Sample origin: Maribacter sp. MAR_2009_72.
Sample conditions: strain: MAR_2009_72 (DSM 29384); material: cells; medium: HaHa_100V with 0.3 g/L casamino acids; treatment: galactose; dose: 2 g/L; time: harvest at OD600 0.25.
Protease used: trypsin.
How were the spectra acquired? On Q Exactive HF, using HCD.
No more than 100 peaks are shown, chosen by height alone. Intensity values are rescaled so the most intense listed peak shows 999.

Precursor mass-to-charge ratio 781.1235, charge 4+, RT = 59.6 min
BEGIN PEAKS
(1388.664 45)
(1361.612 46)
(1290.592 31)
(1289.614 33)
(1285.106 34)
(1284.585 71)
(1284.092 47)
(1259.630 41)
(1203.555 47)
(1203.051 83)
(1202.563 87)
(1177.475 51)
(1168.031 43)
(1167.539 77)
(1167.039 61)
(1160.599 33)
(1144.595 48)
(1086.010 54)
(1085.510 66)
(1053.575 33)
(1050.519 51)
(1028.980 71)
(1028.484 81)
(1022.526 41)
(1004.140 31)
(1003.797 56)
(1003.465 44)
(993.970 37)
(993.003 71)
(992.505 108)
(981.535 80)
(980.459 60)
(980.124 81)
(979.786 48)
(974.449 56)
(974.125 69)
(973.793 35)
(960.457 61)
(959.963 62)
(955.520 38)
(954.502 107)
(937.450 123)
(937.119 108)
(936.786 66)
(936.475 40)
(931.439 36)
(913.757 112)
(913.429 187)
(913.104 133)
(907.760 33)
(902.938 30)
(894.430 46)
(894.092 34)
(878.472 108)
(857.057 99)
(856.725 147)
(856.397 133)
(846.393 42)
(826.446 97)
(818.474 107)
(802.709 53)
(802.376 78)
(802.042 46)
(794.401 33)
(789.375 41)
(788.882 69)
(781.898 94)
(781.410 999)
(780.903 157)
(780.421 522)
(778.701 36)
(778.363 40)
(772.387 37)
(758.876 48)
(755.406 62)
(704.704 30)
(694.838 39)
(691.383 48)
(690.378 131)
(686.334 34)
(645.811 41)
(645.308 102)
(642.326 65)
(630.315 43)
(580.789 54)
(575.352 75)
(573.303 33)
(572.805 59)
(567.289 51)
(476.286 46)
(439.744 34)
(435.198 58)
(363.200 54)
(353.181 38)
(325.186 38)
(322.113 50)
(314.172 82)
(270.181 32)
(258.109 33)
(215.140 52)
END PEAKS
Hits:
- LAEAGLYAYNHNLDTSEDYYKDVISTR (firm)
Modified residues: none
Mass error: -0.9 ppm
Matched intensity: 44%
Neutral mass: 3120.465 Da
Peak annotations: 363.200: y3 | 476.286: y4 | 575.352: y5 | 690.378: y6 | 818.474: y7 | 981.535: y8 | 1144.595: y9 | 572.805: y9++ | 1259.630: y10 | 630.315: y10++ | 1388.664: y11 | 694.838: y11++ | 788.882: y13++ | 846.393: y14++ | 902.938: y15++ | 959.963: y16++ | 1028.484: y17++ | 1085.510: y18++ | 1167.039: y19++ | 778.363: y19+++ | 1202.563: y20++ | 802.042: y20+++ | 1284.092: y21++ | 856.397: y21+++ | 894.092: y22+++ | 913.104: y23+++ | 936.786: y24+++ | 979.786: y25+++ | 1003.465: y26+++ | 314.172: b3 | 686.334: y11-NH3++ | 258.109: internal EAG | 573.303: y9++ iso1 | 691.383: y6 iso1 | 778.701: y19+++ iso1 | 802.376: y20+++ iso1 | 802.709: y20+++ iso2 | 856.725: y21+++ iso1 | 857.057: y21+++ iso2 | 894.430: y22+++ iso1 | 937.119: y24+++ iso1 | 937.450: y24+++ iso2 | 960.457: y16++ iso1 | 980.124: y25+++ iso1 | 980.459: y25+++ iso2 | 1003.797: y26+++ iso1 | 1004.140: y26+++ iso2 | 1028.980: y17++ iso1 | 1086.010: y18++ iso1 | 1167.539: y19++ iso1 | 1168.031: y19++ iso2 | 1284.585: y21++ iso1